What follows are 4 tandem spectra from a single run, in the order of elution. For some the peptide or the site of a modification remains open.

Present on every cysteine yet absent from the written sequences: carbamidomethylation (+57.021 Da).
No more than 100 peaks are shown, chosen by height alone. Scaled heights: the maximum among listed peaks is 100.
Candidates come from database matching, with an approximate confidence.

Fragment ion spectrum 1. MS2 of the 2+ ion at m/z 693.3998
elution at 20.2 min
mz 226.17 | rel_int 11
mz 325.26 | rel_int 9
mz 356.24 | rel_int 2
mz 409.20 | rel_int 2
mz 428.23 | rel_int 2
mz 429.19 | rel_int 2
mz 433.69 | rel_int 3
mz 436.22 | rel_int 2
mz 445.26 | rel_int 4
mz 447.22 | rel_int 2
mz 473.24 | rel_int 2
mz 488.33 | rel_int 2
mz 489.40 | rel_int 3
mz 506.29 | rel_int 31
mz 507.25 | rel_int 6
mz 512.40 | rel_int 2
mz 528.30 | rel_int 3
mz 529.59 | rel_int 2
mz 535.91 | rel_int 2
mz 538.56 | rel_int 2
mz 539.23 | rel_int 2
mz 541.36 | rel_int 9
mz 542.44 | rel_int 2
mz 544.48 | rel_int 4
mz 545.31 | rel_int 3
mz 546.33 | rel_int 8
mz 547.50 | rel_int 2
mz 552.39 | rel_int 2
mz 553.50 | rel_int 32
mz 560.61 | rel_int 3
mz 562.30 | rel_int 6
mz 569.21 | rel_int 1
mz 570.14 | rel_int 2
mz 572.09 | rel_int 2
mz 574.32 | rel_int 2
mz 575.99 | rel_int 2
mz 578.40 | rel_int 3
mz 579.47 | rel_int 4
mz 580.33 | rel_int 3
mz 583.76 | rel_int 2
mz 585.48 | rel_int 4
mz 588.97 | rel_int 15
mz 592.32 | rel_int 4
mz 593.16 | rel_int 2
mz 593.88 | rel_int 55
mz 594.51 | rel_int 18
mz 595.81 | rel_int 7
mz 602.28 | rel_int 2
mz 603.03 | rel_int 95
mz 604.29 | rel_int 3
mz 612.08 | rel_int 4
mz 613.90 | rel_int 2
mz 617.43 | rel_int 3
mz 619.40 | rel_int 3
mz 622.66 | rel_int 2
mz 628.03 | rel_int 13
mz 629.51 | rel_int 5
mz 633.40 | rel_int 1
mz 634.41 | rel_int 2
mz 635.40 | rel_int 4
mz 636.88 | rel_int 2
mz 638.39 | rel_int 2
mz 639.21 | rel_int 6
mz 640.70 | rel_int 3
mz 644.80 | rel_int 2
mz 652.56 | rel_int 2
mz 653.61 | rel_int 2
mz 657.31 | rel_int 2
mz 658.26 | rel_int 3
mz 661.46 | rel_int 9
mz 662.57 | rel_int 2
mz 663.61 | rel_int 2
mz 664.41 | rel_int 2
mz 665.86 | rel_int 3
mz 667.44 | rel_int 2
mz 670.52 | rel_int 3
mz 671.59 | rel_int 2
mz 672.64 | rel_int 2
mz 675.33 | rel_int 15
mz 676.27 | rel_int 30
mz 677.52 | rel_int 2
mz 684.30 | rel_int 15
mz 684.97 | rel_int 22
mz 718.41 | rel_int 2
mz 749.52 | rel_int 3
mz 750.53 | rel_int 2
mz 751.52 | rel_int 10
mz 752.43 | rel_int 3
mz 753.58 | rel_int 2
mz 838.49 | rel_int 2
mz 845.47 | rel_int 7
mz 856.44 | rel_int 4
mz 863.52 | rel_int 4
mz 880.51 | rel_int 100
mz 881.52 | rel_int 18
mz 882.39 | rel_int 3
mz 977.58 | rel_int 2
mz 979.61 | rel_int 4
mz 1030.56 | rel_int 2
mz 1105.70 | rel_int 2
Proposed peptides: {"KARGQPLEPKVY": "99%"}
Molecular formula: C63H104N18O17
Bonds covered: 8 of 11
Specificity: one end was not made by the enzyme
Stretches of unproven order: K1-A2, R3-Q5
Annotated peaks: 409.20 = y3; 506.29 = y4; 507.25 = y4+i; 541.36 = b5; 542.44 = b5+i; 553.50 = b10^2; 593.88 = y10^2; 603.03 = b11^2; 617.43 = y5-H2O; 635.40 = y5; 638.39 = b6; 684.30 = precursor-H2O^2; 751.52 = b7; 752.43 = b7+i; 845.47 = y7; 863.52 = b8-NH3; 880.51 = b8; 881.52 = b8+i; 1105.70 = b10

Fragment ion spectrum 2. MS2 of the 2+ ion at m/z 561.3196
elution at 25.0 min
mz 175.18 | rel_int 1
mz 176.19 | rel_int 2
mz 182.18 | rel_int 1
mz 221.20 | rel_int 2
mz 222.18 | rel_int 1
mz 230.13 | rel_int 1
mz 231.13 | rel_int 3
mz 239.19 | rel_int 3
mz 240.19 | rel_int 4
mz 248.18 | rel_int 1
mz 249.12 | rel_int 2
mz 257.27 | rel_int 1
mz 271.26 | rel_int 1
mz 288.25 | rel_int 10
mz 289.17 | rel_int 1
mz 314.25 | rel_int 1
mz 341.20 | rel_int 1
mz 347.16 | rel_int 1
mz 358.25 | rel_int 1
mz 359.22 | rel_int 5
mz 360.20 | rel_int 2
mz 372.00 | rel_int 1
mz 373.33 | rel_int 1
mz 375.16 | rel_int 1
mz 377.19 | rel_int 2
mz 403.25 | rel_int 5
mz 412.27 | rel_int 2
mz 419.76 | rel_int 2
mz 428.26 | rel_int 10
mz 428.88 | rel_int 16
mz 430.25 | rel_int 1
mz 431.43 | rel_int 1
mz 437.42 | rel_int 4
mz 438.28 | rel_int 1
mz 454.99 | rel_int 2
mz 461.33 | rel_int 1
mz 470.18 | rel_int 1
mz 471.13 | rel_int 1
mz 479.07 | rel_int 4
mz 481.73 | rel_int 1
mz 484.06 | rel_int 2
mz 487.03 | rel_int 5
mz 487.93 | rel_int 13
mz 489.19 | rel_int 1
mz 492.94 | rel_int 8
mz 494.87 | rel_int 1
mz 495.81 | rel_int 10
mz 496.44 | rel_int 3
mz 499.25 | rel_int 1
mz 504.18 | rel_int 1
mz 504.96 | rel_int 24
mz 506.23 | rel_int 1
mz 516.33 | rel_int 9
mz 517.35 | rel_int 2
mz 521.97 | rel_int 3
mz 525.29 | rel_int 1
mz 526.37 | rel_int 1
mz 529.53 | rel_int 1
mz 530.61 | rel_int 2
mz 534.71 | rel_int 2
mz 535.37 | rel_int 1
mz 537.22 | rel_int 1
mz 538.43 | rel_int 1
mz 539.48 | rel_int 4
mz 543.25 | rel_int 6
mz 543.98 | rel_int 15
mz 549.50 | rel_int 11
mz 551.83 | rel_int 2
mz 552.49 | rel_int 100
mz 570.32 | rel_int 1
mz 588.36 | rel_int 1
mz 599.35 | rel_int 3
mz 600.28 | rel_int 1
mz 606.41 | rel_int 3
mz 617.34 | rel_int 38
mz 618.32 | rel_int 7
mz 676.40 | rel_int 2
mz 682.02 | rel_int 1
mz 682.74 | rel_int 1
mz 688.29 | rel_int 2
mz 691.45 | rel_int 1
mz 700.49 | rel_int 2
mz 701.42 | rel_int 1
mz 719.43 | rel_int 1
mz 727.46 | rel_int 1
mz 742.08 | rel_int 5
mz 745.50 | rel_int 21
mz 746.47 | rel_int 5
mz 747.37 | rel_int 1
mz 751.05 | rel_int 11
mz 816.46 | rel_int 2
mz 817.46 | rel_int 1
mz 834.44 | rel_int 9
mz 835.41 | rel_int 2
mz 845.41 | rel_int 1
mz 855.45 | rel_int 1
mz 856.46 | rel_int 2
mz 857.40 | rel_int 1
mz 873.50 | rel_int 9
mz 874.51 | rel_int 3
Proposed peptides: {"FTQKTIDRL": "99%"}
Molecular formula: C50H84N14O15
Bonds covered: 8 of 8
Specificity: one end was not made by the enzyme
Stretches of unproven order: none
Annotated peaks: 221.20 = a2; 231.13 = b2-H2O; 249.12 = b2; 288.25 = y2; 359.22 = b3-H2O; 377.19 = b3; 403.25 = y3; 428.26 = y7-H2O^2; 437.42 = y7^2; 487.93 = y8^2; 495.81 = b8^2; 516.33 = y4; 517.35 = y4+i; 552.49 = precursor-H2O^2; 599.35 = y5-H2O; 600.28 = y5-H2O+i; 606.41 = b5; 617.34 = y5; 618.32 = y5+i; 745.50 = y6; 746.47 = y6+i; 816.46 = b7-H2O; 834.44 = b7; 835.41 = b7+i; 856.46 = y7-NH3; 857.40 = y7-NH3+i; 873.50 = y7; 874.51 = y7+i

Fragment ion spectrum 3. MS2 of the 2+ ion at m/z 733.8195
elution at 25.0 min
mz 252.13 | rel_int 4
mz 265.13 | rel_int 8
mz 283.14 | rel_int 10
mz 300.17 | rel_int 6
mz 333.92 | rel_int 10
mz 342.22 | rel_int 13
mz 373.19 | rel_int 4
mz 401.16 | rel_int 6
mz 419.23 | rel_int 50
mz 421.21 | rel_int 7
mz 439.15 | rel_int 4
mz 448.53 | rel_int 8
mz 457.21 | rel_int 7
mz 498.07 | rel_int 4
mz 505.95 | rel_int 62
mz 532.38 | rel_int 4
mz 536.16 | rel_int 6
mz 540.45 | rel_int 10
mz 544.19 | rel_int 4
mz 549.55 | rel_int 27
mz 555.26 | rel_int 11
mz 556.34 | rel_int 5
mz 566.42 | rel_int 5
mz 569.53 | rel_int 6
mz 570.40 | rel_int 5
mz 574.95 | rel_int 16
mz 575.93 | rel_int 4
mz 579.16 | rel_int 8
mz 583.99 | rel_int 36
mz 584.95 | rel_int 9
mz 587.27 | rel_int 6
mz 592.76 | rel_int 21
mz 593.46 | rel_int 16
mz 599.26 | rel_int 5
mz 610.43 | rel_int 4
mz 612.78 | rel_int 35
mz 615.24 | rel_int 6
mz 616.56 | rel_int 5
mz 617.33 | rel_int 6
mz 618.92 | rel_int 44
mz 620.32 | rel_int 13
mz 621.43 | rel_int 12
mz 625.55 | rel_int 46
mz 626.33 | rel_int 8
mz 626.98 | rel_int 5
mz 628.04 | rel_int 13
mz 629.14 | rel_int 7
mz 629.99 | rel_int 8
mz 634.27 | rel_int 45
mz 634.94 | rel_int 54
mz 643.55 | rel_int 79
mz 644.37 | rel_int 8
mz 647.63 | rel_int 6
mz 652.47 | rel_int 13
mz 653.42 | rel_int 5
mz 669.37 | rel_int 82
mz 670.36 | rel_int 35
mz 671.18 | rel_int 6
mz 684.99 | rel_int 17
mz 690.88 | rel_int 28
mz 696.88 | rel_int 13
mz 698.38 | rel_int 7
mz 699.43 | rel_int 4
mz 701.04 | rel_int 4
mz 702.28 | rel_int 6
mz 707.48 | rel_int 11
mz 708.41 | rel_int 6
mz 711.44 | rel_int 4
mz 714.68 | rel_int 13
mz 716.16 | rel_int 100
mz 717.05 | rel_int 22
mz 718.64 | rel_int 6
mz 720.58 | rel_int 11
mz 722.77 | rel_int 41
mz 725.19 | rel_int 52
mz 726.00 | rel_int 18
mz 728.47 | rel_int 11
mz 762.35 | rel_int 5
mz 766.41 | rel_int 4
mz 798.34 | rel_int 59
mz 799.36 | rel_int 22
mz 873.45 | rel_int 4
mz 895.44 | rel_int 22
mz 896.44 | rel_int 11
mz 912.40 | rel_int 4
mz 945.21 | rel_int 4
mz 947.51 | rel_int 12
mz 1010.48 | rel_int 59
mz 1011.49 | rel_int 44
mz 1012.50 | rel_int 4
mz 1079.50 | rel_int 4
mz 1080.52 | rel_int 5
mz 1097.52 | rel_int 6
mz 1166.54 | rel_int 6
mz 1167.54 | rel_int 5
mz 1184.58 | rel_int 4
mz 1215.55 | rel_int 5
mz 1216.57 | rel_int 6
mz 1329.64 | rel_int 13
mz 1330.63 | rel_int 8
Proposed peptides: {"HNRFNPEDSSTY": "99%"}
Molecular formula: C62H87N19O23
Bonds covered: 10 of 11
Specificity: one end was not made by the enzyme
Stretches of unproven order: R3-F4
Annotated peaks: 252.13 = b2; 265.13 = y2-H2O; 283.14 = y2; 457.21 = y4; 505.95 = b8^2; 549.55 = b9^2; 555.26 = b4; 592.76 = b10^2; 643.55 = b11^2; 652.47 = b5-NH3; 653.42 = b5-NH3+i; 669.37 = b5; 670.36 = b5+i; 725.19 = precursor-H2O^2; 766.41 = b6; 798.34 = y7; 799.36 = y7+i; 895.44 = b7; 896.44 = b7+i; 912.40 = y8; 1010.48 = b8; 1011.49 = b8+i; 1079.50 = b9-H2O; 1080.52 = b9-NH3; 1097.52 = b9; 1166.54 = b10-H2O; 1184.58 = b10; 1215.55 = y10; 1329.64 = y11; 1330.63 = y11+i

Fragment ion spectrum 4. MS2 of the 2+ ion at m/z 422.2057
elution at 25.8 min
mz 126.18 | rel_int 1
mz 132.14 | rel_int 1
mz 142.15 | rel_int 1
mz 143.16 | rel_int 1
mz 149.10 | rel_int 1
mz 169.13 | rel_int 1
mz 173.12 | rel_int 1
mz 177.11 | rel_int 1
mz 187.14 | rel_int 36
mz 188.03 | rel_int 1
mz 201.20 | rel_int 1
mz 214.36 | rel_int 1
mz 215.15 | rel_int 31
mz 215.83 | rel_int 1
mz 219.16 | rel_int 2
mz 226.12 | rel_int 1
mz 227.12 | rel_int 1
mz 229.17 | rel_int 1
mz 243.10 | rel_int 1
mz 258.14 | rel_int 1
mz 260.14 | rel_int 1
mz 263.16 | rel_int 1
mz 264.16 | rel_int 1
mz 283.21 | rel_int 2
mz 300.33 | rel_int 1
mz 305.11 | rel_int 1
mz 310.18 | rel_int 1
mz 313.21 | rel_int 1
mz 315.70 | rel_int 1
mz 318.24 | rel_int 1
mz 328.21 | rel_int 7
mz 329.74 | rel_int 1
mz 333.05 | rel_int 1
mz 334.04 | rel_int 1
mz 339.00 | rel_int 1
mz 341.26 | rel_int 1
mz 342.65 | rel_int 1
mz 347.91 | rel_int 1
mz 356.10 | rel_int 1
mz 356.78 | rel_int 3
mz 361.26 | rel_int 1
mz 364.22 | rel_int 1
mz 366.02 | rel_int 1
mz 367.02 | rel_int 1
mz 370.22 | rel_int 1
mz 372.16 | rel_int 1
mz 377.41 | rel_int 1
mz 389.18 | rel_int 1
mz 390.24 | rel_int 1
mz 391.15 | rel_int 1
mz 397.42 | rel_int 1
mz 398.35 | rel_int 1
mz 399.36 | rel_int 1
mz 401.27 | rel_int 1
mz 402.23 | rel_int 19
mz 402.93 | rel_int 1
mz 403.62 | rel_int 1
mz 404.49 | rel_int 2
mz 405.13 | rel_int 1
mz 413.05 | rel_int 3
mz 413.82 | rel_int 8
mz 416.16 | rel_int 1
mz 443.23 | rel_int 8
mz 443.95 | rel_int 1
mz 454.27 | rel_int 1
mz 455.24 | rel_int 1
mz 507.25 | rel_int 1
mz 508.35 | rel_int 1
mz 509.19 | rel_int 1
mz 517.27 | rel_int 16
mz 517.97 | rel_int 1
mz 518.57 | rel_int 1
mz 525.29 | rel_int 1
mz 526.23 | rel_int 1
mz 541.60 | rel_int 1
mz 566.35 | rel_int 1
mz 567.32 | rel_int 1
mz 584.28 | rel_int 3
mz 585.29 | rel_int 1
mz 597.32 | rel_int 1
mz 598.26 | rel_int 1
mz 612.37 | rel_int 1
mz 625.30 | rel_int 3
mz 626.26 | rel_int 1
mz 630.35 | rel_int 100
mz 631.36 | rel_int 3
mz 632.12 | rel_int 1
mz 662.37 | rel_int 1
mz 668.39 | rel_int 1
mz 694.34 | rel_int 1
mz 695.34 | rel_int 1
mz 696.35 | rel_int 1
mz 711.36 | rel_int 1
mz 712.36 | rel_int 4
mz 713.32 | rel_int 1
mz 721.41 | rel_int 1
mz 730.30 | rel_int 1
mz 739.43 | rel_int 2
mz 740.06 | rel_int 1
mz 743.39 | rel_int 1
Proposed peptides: {"MQEHVSL": "45%"}
Annotated peaks: 584.28 = y5; 585.29 = y5+i; 625.30 = b5; 626.26 = b5+i

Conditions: The sample was obtained from Homo sapiens. Sample conditions: method: Orbitrap Fusion Lumos, chymotrypsin digest, CID. The proteins had been digested by chymotrypsin. The fragmentation method was CID. The fragment scans are low resolution (about ±0.5 m/z).